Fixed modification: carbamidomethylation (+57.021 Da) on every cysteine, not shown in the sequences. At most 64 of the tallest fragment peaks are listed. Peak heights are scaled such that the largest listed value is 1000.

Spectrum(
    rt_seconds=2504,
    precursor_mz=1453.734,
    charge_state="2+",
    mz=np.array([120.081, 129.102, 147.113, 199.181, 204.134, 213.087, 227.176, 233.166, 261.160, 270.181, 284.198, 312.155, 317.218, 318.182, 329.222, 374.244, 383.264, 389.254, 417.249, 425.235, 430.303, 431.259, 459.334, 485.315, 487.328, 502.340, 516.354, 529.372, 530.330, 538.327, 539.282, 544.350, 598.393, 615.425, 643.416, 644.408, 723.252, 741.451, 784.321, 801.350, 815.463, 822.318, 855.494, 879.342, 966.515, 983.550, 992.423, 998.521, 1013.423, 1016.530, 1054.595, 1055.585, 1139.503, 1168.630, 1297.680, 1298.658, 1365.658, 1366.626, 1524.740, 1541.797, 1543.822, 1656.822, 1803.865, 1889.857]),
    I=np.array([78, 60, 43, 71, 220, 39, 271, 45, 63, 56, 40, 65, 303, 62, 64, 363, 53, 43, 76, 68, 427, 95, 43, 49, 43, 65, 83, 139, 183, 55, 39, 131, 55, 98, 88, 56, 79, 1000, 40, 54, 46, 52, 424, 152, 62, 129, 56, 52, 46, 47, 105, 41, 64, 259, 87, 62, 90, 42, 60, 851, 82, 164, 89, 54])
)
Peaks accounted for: {"y1 +K": 147.113, "y2 +G": 204.134, "y3 +L": 317.218, "y4 +L": 430.303, "y5 +V": 529.372, "y7 +PD": 741.451, "y8 +N": 855.494, "y9 +Q": 983.550, "y10 +A": 1054.595, "y11 +N": 1168.630, "y12 +E": 1297.680, "y14 +PF": 1541.797, "y15 +D": 1656.822, "b2 +LL": 227.176, "b3 +F": 374.244, "b4 +L": 487.328, "b5 +G": 544.350, "b6 +V": 643.416, "b8 +GD": 815.463, "b14": 1365.658, "y1-18": 129.102, "a2": 199.181, "a4": 459.334, "a5": 516.354, "a6": 615.425, "internal DP": 213.087, "internal LF-28": 233.166, "internal LF": 261.160, "internal LGV": 270.181, "internal LLG": 284.198, "internal PDV": 312.155, "internal FLG": 318.182, "internal VLLG": 383.264, "internal FLGV": 417.249, "internal PDVLL": 538.327, "imm F": 120.081}
Best hit: LLFLGVGDGGSSFDPFENAQNPDVLLGK
Confidence: 99%
Lower-ranked matches: none
Molecular formula: C132H200N32O42; Matched intensity: 77%; Protein: Uncharacterized protein (ACA1_145900, L8GDY5); Location: 539-566; Species: Acanthamoeba castellanii; Measured neutral mass: 2905.453 Da; Order not fixed by the main ion series: G7-D8, G9-F13, P15-F16, P22-D23

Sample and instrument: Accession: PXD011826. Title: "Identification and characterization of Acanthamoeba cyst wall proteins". Origin (species): Acanthamoeba castellanii str. Neff. Experimental condition: strain: Neff; material: purified mature cyst walls. Proteins were cut into peptides with trypsin.